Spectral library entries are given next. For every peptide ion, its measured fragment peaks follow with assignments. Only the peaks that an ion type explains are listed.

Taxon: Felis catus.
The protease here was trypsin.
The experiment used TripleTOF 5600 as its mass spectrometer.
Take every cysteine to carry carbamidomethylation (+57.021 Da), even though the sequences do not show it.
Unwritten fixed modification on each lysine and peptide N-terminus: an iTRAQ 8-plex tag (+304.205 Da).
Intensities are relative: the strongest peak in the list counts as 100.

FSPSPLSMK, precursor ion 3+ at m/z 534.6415
305.212	63	intact tag
424.290	22	a1
451.322	81	y1
452.276	85	b1
521.304	52	b2-H2O
539.305	100	b2
582.362	26	y2
669.387	49	y3
705.386	75	b4-H2O
723.409	42	b4
782.474	13	y4
How sure: 99%

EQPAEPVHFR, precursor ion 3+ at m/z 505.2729
101.073	9	imm Q
110.071	26	imm H
158.097	14	y1-NH3
175.120	26	y1
305.162	8	y2-NH3
322.192	14	y2
434.249	62	b1
442.226	14	y3-NH3
459.250	32	y3
534.323	13	a2
545.290	19	b2-NH3
558.321	21	y4
562.324	65	b2
638.344	11	y5-NH3
655.365	100	y5
784.405	18	y6
855.464	12	y7
952.512	14	y8
How sure: 99%

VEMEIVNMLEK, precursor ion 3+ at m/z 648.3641
102.054	6	imm E
104.055	7	imm M
214.120	8	VN internal
305.213	18	intact tag
404.280	47	b1
451.316	33	y1
505.327	8	a2
533.320	48	b2
580.358	19	y2
664.361	38	b3
693.440	17	y3
765.404	15	a4
793.400	100	b4
824.489	7	y4
1005.554	8	b6
1119.591	16	b7
1250.639	6	b8
How sure: 99%

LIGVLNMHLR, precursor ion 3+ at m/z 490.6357
110.072	28	imm H
158.091	8	y1-NH3
175.121	26	y1
269.109	13	MH internal
288.209	11	y2
305.213	13	intact tag
383.151	12	NMH internal
390.296	23	a1
408.239	23	y3-NH3
418.293	100	b1
425.269	20	y3
531.389	16	b2
556.299	18	y4
588.398	66	b3
653.322	16	y5-NH3
670.335	18	y5
687.475	21	b4
766.398	5	y6-NH3
783.437	23	y6
939.544	7	y8
1052.618	7	y9
How sure: 99%

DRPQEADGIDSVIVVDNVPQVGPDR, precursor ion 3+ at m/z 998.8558
175.119	17	y1
325.188	14	VPQ internal
420.233	13	b1
427.197	10	y4-NH3
543.285	14	y5
701.344	58	b10^2
768.415	100	y7
785.392	27	b12-H2O^2
850.928	19	b13^2
867.456	10	y8
964.472	12	y9-NH3
981.504	40	y9
1096.542	71	y10
1116.563	21	b7
1173.588	35	b8
1195.611	23	y11
1286.668	25	b9
1294.688	47	y12
1401.700	15	b10
1402.710	22	b10 13C
1407.785	13	y13
1470.714	76	b11-H2O
1488.738	60	b11
1587.781	33	b12
How sure: 99%

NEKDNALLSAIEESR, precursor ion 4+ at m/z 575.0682
158.093	25	y1-NH3
175.118	46	y1
243.135	14	IE internal
245.126	31	y2-NH3
259.093	15	EE internal
262.152	73	y2
305.214	48	intact tag
391.200	32	y3
419.253	77	b1
503.215	13	y4-NH3
520.236	76	y4
520.302	13	a2
548.312	49	b4^2
548.336	16	KD internal
605.335	63	b5^2
633.321	77	y5
704.354	43	y6
791.394	100	y7
791.417	53	EKDN internal
904.459	23	y8
980.594	21	b3
1017.544	19	y9
1280.696	74	b6
1365.788	14	a7
1393.784	21	b7
How sure: 99%